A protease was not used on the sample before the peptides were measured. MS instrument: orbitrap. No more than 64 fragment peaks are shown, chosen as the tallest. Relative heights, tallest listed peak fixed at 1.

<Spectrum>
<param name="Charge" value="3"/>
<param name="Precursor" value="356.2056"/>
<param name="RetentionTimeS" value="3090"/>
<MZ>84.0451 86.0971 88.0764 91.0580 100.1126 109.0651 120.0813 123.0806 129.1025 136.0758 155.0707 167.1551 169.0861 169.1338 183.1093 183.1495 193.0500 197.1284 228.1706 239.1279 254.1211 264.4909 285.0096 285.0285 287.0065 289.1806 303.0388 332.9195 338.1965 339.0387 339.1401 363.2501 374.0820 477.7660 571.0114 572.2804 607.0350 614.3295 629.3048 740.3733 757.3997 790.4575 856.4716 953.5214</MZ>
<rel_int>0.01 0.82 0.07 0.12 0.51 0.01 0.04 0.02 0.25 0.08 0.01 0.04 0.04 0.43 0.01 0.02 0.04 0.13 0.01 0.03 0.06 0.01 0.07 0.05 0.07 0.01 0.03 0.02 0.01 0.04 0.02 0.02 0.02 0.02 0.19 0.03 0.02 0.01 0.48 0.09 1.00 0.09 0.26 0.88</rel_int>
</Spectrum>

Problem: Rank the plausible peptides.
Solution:
1. LPVKGFRSY, 99%

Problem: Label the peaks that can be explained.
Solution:
m/z 572.2804: y(4)
m/z 629.3048: y(5)
m/z 757.3997: y(6)
m/z 856.4716: y(7)
m/z 953.5214: y(8)
m/z 740.3733: y(6)-NH3
m/z 183.1495: a(2)
m/z 169.1338: PV-CO internal
m/z 197.1284: PV internal
m/z 228.1706: VK internal
m/z 86.0971: imm L/I
m/z 120.0813: imm F
m/z 136.0758: imm Y

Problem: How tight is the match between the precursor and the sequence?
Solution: From the calculated m/z, 356.2063, an error of -2.0 ppm follows.

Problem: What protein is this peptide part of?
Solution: DNA topoisomerase 2-alpha (TOP2A, P11388), residues 262 to 270.

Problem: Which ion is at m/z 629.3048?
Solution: m/z 629.3048 = y(5); the last 5 residues (GFRSY), charge 1+.

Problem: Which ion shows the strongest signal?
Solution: mz=757.3997; ion=y(6); description=the last 6 residues (KGFRSY), charge 1+